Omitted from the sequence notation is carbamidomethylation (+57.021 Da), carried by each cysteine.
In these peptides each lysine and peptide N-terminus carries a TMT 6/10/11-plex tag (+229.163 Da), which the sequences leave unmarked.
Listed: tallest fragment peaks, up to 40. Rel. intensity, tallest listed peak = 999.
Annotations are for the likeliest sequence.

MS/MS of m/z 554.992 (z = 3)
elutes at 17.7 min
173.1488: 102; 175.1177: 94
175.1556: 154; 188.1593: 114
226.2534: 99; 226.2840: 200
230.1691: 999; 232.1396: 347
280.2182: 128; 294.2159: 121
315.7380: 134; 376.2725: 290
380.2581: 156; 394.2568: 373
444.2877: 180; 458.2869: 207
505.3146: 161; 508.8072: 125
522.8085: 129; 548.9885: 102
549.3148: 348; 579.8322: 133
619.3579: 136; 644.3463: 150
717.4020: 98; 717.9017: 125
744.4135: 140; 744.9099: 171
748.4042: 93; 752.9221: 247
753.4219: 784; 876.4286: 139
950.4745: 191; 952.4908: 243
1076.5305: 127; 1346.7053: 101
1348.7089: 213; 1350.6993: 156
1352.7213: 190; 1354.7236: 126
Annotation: y1 376.2725; y2 505.3146; y3 619.3579; y4 748.4042; y7 1076.5305; b1^2 294.2159; b3^2 394.2568; b4^2 458.2869; b5^2 522.8085; b6^2 579.8322; b7^2 644.3463; prec-18^3 548.9885; prec-17^3 549.3148; intact tag 230.1691
Call: KAEQENEK [99%]
Bond coverage: 6 of 7
Precursor neutral mass: 1661.954 Da
Order not fixed by the main ion series: A2-E3

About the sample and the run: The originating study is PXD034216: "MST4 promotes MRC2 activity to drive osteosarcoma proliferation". This one is from Homo sapiens. Conditions of this sample: strain: SaOS-2; material: osteosarcoma cells; tmt mix: MST4 overexpression and empty vector control, three replicates each. Proteolytic enzyme: trypsin. Recorded with HCD fragmentation (instrument: Orbitrap Fusion).